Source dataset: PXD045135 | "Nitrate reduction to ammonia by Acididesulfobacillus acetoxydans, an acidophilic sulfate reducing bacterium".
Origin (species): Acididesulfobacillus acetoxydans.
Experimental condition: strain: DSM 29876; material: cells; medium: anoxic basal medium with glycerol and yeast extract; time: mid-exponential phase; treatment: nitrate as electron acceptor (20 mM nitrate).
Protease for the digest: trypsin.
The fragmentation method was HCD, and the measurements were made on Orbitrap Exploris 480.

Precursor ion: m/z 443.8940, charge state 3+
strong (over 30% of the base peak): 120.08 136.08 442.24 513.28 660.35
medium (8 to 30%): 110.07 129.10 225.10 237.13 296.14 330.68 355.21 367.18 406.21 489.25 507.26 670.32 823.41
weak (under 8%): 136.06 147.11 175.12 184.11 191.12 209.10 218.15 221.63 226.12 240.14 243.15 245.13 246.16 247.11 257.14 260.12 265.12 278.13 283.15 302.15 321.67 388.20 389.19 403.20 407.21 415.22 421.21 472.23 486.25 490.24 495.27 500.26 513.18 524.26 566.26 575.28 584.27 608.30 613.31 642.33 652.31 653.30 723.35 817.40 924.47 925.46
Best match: NKYTYFASHAK [99%]
PTMs: none
Precursor mass error: +6.6 ppm
Matched intensity: 87%
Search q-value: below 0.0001
Protein's organism: Acididesulfobacillus acetoxydans
Measured neutral mass: 1328.660 Da
Residues whose order the peaks leave open: N1-K2
Ions assigned:
m/z 110.07: imm(H)
m/z 120.08: imm(F)
m/z 129.10: y1-H2O
m/z 136.08: imm(Y)
m/z 147.11: y1
m/z 218.15: y2
m/z 221.63: y4++
m/z 225.10: internal SH
m/z 226.12: b2-NH3
m/z 237.13: internal YT-CO
m/z 243.15: b2
m/z 245.13: b4-H2O++
m/z 247.11: internal YT-H2O
m/z 257.14: y5++
m/z 265.12: internal YT
m/z 278.13: internal ASH-H2O
m/z 296.14: internal ASH
m/z 321.67: y6-H2O++
m/z 330.68: y6++
m/z 355.21: y3
m/z 367.18: internal ASHA
m/z 388.20: b3-H2O
m/z 389.19: b3-NH3
m/z 403.20: y7-H2O++
m/z 406.21: b3
m/z 442.24: y4
m/z 489.25: b4-H2O
m/z 490.24: b4-NH3
m/z 495.27: y5-H2O
m/z 507.26: b4
m/z 513.28: y5
m/z 642.33: y6-H2O
m/z 652.31: b5-H2O
m/z 653.30: b5-NH3
m/z 660.35: y6
m/z 670.32: b5
m/z 817.40: b6
m/z 823.41: y7
m/z 924.47: y8